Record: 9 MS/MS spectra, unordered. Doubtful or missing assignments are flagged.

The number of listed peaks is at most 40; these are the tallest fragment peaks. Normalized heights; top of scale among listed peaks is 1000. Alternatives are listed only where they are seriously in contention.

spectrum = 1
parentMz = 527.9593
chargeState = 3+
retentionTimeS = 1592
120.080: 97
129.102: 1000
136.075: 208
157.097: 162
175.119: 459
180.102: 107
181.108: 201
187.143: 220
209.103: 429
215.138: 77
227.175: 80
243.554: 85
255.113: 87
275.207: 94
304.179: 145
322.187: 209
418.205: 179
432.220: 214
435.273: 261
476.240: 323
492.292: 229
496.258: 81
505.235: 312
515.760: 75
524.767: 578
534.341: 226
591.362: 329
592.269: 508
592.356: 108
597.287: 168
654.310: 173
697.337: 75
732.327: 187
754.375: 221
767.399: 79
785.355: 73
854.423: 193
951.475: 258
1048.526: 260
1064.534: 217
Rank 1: HALIVPPSLGGH[Carbamidomethyl]GNR
Probability correct: 70%
Ions assigned: {"y10++": 524.77, "y1": 175.12, "b2": 209.10, "y9++": 476.24, "b4": 435.27, "y10": 1048.53, "y9": 951.48, "b5": 534.34, "b3": 322.19, "a2": 181.11, "y8": 854.42, "y6": 654.31, "y5": 597.29, "b3-H2O": 304.18, "int. LI": 227.18, "y7": 767.40, "y10-H2O++": 515.76}

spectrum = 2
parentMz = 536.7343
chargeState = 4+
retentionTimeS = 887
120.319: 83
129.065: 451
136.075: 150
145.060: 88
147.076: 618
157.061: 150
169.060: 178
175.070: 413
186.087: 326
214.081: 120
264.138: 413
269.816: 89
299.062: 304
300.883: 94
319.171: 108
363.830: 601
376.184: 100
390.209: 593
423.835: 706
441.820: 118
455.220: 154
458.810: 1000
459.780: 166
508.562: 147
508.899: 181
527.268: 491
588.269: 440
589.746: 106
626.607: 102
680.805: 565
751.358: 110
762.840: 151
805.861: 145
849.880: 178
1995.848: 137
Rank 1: SSGQSSSYGQHESASHHASGR
Probability correct: 99%
Calculated mass: 2142.9063 Da
Precursor error: +0.8 ppm
Cleavages seen: 10 of 20
Ions assigned: {"a2": 147.08, "y4": 390.21, "y13++": 680.81, "y5": 527.27, "y11++": 588.27, "b2": 175.07, "y5++": 264.14, "int. GQ": 186.09, "y14+++ isotope": 508.90, "y9++": 455.22, "Y immonium": 136.08, "b2-H2O": 157.06, "y14+++": 508.56, "y15++": 805.86, "b3-H2O": 214.08, "y7": 751.36, "y3": 319.17, "y7++": 376.18, "int. SG": 145.06}

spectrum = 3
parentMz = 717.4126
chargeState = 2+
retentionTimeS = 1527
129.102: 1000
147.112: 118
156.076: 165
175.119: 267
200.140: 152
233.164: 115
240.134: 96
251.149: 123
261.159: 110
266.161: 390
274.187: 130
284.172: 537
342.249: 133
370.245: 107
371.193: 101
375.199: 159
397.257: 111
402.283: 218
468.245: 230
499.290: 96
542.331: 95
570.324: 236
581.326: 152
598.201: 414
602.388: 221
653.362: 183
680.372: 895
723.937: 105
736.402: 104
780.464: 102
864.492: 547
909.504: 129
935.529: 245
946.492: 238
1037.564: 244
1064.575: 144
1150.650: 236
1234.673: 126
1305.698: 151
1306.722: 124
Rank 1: KAGLEAPLEQIHK
Probability correct: 99%
Calculated mass: 1432.8038 Da
Precursor error: +4.8 ppm
Cleavages seen: 10 of 12
Ions assigned: {"y1-H2O": 129.10, "y7": 864.49, "y2": 284.17, "y2-H2O": 266.16, "y8": 935.53, "b10": 1037.56, "b6": 570.32, "b11": 1150.65, "int. PLEQ": 468.25, "y12++": 653.36, "b2": 200.14, "int. PLEQI": 581.33, "y12": 1305.70, "y9": 1064.58, "a4": 342.25, "b9": 909.50, "y11": 1234.67, "y1": 147.11, "y3": 397.26, "b4": 370.25, "b8": 780.46, "int. LEQ": 371.19, "b3-NH3": 240.13, "b5": 499.29, "a6": 542.33}

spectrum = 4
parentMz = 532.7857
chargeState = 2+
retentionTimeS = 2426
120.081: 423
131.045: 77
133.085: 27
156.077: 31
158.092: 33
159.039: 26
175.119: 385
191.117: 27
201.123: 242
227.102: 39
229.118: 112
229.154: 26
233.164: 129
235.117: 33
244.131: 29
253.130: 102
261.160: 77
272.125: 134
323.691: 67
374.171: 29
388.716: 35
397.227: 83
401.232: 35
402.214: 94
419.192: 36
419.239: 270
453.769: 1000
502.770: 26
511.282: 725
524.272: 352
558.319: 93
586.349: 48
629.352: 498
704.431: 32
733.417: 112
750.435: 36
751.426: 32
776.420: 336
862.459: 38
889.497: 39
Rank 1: [Carbamyl]-DLFARPFR
Probability correct: 85%
Calculated mass: 1063.5563 Da
Precursor error: +0.5 ppm
Cleavages seen: 5 of 7
Ions assigned: {"y7++": 453.77, "y5-NH3": 629.35, "F immonium": 120.08, "y1": 175.12, "p-NH3++": 524.27, "y6-NH3": 776.42, "y3": 419.24, "b2": 272.13, "int. LF-CO": 233.16, "y3-NH3": 402.21, "y4-NH3": 558.32, "y6++": 397.23, "a1": 131.05, "int. LF": 261.16, "y5++": 323.69, "y7-NH3": 889.50, "b3": 419.19, "y3-H2O": 401.23, "y6-NH3++": 388.72, "y1-NH3": 158.09, "a2": 244.13, "b1": 159.04}

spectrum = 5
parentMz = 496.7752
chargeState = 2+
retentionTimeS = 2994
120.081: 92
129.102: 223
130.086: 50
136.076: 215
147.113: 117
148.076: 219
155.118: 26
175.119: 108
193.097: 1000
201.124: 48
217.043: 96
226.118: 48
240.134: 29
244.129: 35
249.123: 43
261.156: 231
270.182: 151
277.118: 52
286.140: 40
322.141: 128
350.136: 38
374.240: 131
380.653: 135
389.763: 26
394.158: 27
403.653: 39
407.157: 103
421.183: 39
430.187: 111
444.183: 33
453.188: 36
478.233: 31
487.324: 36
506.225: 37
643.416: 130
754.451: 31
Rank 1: [Carbamidomethyl]-YEGVILNK
Probability correct: 75%
Ions assigned: {"a1": 193.10, "y2": 261.16, "y1-H2O": 129.10, "Y immonium": 136.08, "int. GVI": 270.18, "y3": 374.24, "y6": 643.42, "a2": 322.14, "y1": 147.11, "b3": 407.16, "y1-NH3": 130.09, "int. EGV": 286.14, "b2": 350.14, "b4": 506.23, "y4": 487.32, "y2-NH3": 244.13, "y7-H2O": 754.45, "a4": 478.23}

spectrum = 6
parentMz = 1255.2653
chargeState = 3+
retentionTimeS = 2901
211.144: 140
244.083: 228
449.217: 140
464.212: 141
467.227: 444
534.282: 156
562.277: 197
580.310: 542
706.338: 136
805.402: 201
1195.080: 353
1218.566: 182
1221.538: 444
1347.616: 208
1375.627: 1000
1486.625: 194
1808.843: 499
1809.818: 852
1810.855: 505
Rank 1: RNSGFPQSDLDSAPPGSQIPLLTYGDEDVEISSDR as its M+1 isotope
Probability correct: 60%
Ions assigned: {"b13": 1375.63, "int. PPGSQI": 580.31, "y16": 1808.84, "y11": 1221.54, "int. PPGSQ": 467.23, "y7": 805.40, "b5": 562.28, "a5": 534.28, "y4": 464.21, "y6": 706.34}

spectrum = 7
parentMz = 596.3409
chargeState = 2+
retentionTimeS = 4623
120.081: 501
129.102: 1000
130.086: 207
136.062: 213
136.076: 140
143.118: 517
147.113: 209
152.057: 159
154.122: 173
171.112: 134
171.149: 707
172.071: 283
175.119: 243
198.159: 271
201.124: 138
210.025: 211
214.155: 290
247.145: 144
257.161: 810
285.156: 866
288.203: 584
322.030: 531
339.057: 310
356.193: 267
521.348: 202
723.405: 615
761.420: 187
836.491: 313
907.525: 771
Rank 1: [Carbamyl]-AGIALSDKFVK
Probability correct: 75%
Ions assigned: {"y1-H2O": 129.10, "b3": 285.16, "a3": 257.16, "y8": 907.53, "y6": 723.41, "int. GI-CO": 143.12, "F immonium": 120.08, "y7": 836.49, "b2": 172.07, "b4": 356.19, "y1": 147.11, "y1-NH3": 130.09, "y4": 521.35, "int. FV": 247.15, "int. LS": 201.12, "int. GI": 171.11}

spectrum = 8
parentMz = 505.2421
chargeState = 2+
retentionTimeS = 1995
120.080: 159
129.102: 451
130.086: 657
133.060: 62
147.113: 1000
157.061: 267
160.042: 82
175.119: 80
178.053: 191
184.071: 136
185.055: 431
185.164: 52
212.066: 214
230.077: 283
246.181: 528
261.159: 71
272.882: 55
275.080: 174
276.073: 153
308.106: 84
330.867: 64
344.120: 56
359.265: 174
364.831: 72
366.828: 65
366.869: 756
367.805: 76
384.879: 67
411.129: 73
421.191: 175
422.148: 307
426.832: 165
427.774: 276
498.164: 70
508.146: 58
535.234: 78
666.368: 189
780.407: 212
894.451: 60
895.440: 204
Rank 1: N[Deamidated]NNC[Carbamidomethyl]FLVK
Probability correct: 50%
Alternative assignments: NN[Deamidated]NC[Carbamidomethyl]FLVK, probability 45%
Ions assigned (top candidate): {"y1": 147.11, "y1-NH3": 130.09, "y2": 246.18, "y1-H2O": 129.10, "int. NC[Carbamidomethyl]F": 422.15, "b2": 230.08, "b2-H2O": 212.07, "y6": 780.41, "y5": 666.37, "int. C[Carbamidomethyl]FL": 421.19, "int. NC[Carbamidomethyl]": 275.08, "y3": 359.27, "F immonium": 120.08, "int. C[Carbamidomethyl]F": 308.11, "int. NC[Carbamidomethyl]FL": 535.23, "int. FL": 261.16, "y7": 894.45, "b3": 344.12}

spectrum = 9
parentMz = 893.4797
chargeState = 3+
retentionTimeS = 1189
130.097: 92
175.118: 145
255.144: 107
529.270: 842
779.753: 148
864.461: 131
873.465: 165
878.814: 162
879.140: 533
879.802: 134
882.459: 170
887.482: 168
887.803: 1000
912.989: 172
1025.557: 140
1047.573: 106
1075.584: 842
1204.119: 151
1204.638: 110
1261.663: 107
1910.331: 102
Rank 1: RKEDTPK[Carbamidomethyl]PAQPGQAPRPAGGAPAAPR
Probability correct: 15%
Alternative assignments: RKEDTPKPGQPGQAPRPAGPGAAAAPR, probability 15%
Ions assigned (top candidate): {"p-NH3+++": 887.80, "b4": 529.27, "y22++": 1075.58, "p-H2O+++": 887.48, "b24++": 1204.12, "y1": 175.12, "y10": 864.46, "y25++": 1261.66, "y2-NH3": 255.14}

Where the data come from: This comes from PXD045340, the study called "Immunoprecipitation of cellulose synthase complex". Biological source: Arabidopsis thaliana. The study looks for proteins that interact with the cellulose synthase complex in Arabidopsis. It uses GFP-Trap co-immunoprecipitation from seedlings expressing YFP-CESA6 as bait, with a plasma membrane marker, LTi6b-GFP, as the control, followed by LC-MS/MS. 10-day-old seedlings homogenised in Co-IP buffer; 5 mg protein incubated with GFP-Trap A beads, washed, on-bead trypsin digestion with DTT reduction and iodoacetamide alkylation; LC-MS/MS on Q Exactive; Proteome Discoverer 2.4 search. Experimental condition: material: seedlings; genotype: expressing LTi6b-GFP; treatment: control bait LTi6b-GFP; time: 10 days old; extract: GFP-Trap immunoprecipitation, on-bead trypsin digest. Protease used: trypsin. These are HCD spectra acquired on Q Exactive.